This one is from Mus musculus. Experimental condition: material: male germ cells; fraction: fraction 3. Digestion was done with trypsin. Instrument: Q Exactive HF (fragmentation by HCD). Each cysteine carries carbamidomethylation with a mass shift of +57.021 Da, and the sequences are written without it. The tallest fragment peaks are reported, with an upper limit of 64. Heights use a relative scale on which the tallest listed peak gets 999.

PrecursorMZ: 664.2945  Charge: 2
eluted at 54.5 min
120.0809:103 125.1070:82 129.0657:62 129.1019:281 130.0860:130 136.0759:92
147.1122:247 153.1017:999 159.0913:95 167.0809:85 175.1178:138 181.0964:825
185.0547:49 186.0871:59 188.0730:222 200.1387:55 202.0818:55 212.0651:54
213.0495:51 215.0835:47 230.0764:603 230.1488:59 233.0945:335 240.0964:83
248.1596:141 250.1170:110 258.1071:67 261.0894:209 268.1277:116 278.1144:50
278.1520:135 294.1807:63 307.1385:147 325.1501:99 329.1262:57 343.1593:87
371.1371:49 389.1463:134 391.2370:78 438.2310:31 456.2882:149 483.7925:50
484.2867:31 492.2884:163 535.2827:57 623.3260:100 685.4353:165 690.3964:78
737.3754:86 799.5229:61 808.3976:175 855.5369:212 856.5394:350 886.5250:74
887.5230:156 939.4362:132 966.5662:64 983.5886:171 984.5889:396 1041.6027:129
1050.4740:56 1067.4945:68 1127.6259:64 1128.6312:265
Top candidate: MEQMANMTLMK - high, 99%
Mods: none
Molecular formula: C53H94N14O17S4
Calculated mass: 1326.5804 Da
Matched intensity: 25%
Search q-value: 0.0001
Protein: Testis-specific gene 10 protein (Tsga10, Q6NY15)
Protein positions: 159-169
Taxon: Mus musculus
Fragment annotation: 147.11: y1; 278.15: y2; 391.24: y3; 492.29: y4; 623.33: y5; 737.38: y6; 808.40: y7; 939.44: y8; 1067.49: y9; 261.09: b2; 389.15: b3; 129.10: y1-H2O; 130.09: y1-NH3; 1050.47: y9-NH3; 371.14: b3-H2O; 233.09: a2